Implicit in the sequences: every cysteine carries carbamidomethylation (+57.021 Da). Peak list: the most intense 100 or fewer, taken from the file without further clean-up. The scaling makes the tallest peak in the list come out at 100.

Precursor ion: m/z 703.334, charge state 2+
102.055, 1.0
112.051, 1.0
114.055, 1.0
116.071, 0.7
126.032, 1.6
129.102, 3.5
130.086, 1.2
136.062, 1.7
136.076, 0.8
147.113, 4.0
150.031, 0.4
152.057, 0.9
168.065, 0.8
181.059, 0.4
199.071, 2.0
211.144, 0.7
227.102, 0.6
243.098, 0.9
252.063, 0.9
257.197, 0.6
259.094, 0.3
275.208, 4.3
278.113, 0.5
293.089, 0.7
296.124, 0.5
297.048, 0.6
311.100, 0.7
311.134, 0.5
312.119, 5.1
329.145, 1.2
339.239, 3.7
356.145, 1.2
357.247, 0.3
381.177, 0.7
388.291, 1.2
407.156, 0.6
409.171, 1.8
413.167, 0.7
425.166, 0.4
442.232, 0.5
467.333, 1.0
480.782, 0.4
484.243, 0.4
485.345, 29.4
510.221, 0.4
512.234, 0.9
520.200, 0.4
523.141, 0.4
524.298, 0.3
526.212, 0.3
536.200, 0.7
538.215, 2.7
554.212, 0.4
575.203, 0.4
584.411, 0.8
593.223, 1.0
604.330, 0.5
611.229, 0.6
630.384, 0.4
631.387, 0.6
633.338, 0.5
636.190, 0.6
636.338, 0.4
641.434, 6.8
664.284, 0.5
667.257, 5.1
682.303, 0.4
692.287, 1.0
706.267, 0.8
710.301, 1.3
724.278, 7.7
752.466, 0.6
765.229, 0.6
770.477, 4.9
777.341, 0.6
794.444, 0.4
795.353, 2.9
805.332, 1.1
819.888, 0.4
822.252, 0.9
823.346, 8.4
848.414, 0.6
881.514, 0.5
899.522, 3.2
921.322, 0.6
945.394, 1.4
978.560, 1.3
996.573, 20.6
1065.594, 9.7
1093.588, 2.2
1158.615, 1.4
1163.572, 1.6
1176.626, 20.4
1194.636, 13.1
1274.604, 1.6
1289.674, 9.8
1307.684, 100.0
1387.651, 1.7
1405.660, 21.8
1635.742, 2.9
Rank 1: (+42.01)-AES(+79.97)PEEGVPLKK
Certainty: 0.99
Other candidates: n/a
Chemical formula: C58H97N14O24P; Theoretical neutral mass: 1404.6538 Da; Matched intensity: 50%; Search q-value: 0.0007; Taxon: Exaiptasia diaphana; Stretches of unproven order: none
Peak identities: 485.345 is y4+; 1405.660 is p+; 996.573 is y9+; 1194.636 is y11-H3PO4+; 1065.594 is y10-H3PO4+; 823.346 is b8-H3PO4+; 724.278 is b7-H3PO4+; 641.434 is y6+; 312.119 is b3-H3PO4+; 667.257 is b6-H3PO4+; 770.477 is y7+; 275.208 is y2+; 147.113 is y1+; 339.239 is internal-PLK; 129.102 is y1-H2O+; 899.522 is y8+; 538.215 is b5-H3PO4+; 409.171 is b4-H3PO4+; 1274.604 is y11-H2O+; 1163.572 is y10+; 978.560 is y9-H2O+; 356.145 is internal-PEE; 388.291 is y3+; 130.086 is y1-NH3+; 467.333 is y4-H2O+; 114.055 is b1+; 102.055 is imm E; 512.234 is internal-PEEGV; 243.098 is b2+; 822.252 is b7+; 584.411 is y5+; 211.144 is internal-PL; 413.167 is internal-PEEG; 752.466 is y7-H2O+; 227.102 is internal-PE; 257.197 is y2-H2O+; 297.048 is internal-ES(+79.97); 765.229 is b6+; 636.190 is b5+; 921.322 is b8+; 881.514 is y8-H2O+; 523.141 is internal-ES(+79.97)PE; 259.094 is internal-EE

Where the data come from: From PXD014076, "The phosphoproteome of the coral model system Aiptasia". Sample origin: Exaiptasia diaphana. Recorded for this sample: material: whole anemones; extract: TiO2 phosphopeptide enrichment after high pH fractionation. The proteins were cleaved with trypsin. Fragment m/z values are singly charged equivalents where a charge could be assigned, and as recorded otherwise.